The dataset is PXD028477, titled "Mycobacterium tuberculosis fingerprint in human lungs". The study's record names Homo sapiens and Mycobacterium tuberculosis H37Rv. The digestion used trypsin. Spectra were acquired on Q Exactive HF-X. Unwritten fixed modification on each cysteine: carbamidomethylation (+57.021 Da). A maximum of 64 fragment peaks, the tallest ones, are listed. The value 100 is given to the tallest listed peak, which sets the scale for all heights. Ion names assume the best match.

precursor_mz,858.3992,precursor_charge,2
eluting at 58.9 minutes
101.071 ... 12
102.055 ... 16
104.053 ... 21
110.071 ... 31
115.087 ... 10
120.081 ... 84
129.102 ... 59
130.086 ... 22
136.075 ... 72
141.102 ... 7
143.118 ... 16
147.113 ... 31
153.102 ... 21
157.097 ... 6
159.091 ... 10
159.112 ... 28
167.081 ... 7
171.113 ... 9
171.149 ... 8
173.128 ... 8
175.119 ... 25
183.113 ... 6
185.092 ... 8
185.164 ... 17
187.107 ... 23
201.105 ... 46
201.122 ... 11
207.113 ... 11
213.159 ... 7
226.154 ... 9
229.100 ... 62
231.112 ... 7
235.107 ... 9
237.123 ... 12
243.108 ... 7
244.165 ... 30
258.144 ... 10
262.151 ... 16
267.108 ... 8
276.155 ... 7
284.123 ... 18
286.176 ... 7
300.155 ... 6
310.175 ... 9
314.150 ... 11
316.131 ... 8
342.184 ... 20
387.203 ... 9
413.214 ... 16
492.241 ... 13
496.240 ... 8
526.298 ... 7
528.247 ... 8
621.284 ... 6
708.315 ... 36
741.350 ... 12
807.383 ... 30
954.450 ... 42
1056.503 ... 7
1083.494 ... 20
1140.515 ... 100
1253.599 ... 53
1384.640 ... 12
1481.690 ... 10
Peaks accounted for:
1140.515: y10
120.081: immonium F
1253.599: y11
954.450: y8
708.315: y6
807.383: y7
175.119: y1
104.053: immonium M
1083.494: y9
342.184: internal PML
262.151: y2
102.055: immonium E
492.241: y4
741.350: y13 2+
1384.640: y12
314.150: b3-H2O
207.113: a2
1481.690: y13
235.107: b2
528.247: internal PMLGE
316.131: internal SPM
621.284: y5
300.155: internal LGE
Top hit: FSPMLGEFVSETESR, confident
Matched intensity: 44%; Bonds covered: 12 of 14; Source protein: Fibrinogen alpha chain (FGA, P02671); Position in protein: 533-547; Termini: one end was not made by the enzyme; Order not fixed by the main ion series: F1-S2, T12-E13